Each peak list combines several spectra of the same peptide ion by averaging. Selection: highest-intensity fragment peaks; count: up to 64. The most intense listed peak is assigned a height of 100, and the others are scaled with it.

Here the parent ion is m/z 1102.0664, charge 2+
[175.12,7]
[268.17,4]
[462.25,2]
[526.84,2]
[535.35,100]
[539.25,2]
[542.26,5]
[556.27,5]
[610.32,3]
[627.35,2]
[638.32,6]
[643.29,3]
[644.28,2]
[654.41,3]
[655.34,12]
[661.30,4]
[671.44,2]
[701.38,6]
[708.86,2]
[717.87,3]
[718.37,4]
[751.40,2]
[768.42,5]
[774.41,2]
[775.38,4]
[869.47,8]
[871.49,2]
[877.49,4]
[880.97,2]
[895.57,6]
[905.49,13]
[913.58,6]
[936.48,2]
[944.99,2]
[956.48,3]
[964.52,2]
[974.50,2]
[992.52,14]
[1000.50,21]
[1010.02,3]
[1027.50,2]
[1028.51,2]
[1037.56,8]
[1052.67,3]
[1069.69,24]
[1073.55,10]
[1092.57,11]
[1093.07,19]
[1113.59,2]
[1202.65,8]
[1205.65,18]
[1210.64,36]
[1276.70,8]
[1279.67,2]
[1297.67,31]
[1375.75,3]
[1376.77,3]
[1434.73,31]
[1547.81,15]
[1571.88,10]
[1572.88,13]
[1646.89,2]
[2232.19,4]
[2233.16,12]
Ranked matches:
- IAEQN[+0.9840]VIHSPLPQGQQWTR [strong, 95%]
Modified residues: deamidation on N5
Calculated monoisotopic mass: 2202.1182 Da
From protein: Bifunctional glutathionylspermidine synthetase/amidase (gss, P0AES0)
Location: 145-163
Order taken from the database: I1-A2, E3-N5, P12-Q13, W17-T18
Fragment ions:
[175.12,7] [y1]
[268.17,4] [?]
[462.25,2] [y3]
[526.84,2] [?]
[535.35,100] [?]
[539.25,2] [b5-H2O]
[542.26,5] [?]
[556.27,5] [?]
[610.32,3] [?]
[627.35,2] [?]
[638.32,6] [b6-H2O]
[643.29,3] [?]
[644.28,2] [?]
[654.41,3] [?]
[655.34,12] [?]
[661.30,4] [?]
[671.44,2] [?]
[701.38,6] [?]
[708.86,2] [y12-H2O++]
[717.87,3] [y12++]
[718.37,4] [y5]
[751.40,2] [b7-H2O]
[768.42,5] [?]
[774.41,2] [y13++]
[775.38,4] [y6]
[869.47,8] [?]
[871.49,2] [?]
[877.49,4] [?]
[880.97,2] [?]
[895.57,6] [?]
[905.49,13] [?]
[913.58,6] [?]
[936.48,2] [y16-H2O++]
[944.99,2] [?]
[956.48,3] [?]
[964.52,2] [?]
[974.50,2] [?]
[992.52,14] [?]
[1000.50,21] [y8]
[1010.02,3] [y17++]
[1027.50,2] [?]
[1028.51,2] [?]
[1037.56,8] [?]
[1052.67,3] [?]
[1069.69,24] [?]
[1073.55,10] [b10-NH3]
[1092.57,11] [?]
[1093.07,19] [p-H2O++]
[1113.59,2] [y9]
[1202.65,8] [?]
[1205.65,18] [?]
[1210.64,36] [y10]
[1276.70,8] [?]
[1279.67,2] [y11-H2O]
[1297.67,31] [y11]
[1375.75,3] [?]
[1376.77,3] [?]
[1434.73,31] [y12]
[1547.81,15] [y13]
[1571.88,10] [?]
[1572.88,13] [?]
[1646.89,2] [y14]
[2232.19,4] [?]
[2233.16,12] [?]

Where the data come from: Species: Escherichia coli. Peptide fragmentation: HCD.